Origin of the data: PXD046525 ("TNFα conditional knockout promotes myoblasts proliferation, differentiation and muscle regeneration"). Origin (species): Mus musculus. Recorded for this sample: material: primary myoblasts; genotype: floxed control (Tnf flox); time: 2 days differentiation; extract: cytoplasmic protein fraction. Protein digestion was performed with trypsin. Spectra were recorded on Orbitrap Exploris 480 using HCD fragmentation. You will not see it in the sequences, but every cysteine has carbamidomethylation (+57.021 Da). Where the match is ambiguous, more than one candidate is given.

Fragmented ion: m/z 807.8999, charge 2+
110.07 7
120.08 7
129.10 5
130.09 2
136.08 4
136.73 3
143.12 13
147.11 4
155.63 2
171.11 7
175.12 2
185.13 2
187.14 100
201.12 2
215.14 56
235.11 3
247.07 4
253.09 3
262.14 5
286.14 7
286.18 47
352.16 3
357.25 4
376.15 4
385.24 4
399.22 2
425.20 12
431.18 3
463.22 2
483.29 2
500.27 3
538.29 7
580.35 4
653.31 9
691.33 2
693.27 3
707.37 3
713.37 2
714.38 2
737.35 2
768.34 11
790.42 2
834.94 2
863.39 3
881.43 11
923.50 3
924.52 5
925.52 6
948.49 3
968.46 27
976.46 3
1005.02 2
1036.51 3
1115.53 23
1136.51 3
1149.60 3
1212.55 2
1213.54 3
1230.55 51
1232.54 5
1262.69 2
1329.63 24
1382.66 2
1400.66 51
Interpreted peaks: 120.08: F immonium; 129.10: y1-H2O; 130.09: y1-NH3; 136.08: Y immonium; 143.12: internal AV-CO; 147.11: y1; 171.11: internal AV; 185.13: internal IA; 187.14: a2; 201.12: internal SL; 215.14: b2; 235.11: internal FS; 262.14: y2; 286.14: internal AVD; 286.18: b3; 357.25: a4; 385.24: b4; 399.22: internal IAVD; 425.20: y3; 431.18: internal SLDD; 463.22: internal DFSL; 500.27: b5; 538.29: y4; 653.31: y5; 768.34: y6; 881.43: y7; 968.46: y8; 1115.53: y9; 1213.54: y10-NH3; 1230.55: y10; 1329.63: y11; 1382.66: y12-H2O; 1400.66: y12
Candidates, best first:
1. TIAVDFSLDDIYDK	very strong
PTMs: none | Formula: C73H111N15O26 | Theoretical neutral mass: 1613.7825 Da | Matched intensity: 84% | Protein match: Very-long-chain 3-oxoacyl-CoA reductase (Hsd17b12, O70503) | Neutral mass: 1613.785 Da